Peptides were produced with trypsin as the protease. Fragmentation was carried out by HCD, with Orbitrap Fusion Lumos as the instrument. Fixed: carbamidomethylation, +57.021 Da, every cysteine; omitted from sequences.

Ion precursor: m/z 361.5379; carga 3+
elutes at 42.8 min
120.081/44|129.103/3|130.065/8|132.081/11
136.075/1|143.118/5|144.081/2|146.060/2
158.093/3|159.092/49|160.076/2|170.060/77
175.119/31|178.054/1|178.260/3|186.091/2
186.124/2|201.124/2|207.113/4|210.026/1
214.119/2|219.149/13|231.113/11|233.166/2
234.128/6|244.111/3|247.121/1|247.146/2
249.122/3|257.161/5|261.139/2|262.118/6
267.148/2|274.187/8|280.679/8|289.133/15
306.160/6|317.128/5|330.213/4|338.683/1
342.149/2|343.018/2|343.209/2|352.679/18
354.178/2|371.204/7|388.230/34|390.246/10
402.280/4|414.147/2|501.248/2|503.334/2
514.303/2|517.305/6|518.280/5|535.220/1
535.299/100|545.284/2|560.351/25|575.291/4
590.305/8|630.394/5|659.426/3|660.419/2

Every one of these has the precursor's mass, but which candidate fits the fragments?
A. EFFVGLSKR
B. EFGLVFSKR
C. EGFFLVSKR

Choice A, EFFVGLSKR. b and y ions with a match: 7 for A, 2 for B and 2 for C.

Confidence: 98%
Identified fragments: immonium F at 120.08, y1-NH3 at 158.09, y1 at 175.12, a2 at 249.12, y5 2+ at 280.68, y6 2+ at 330.21, y3 at 390.25, y4 at 503.33, y5 at 560.35, y6 at 659.43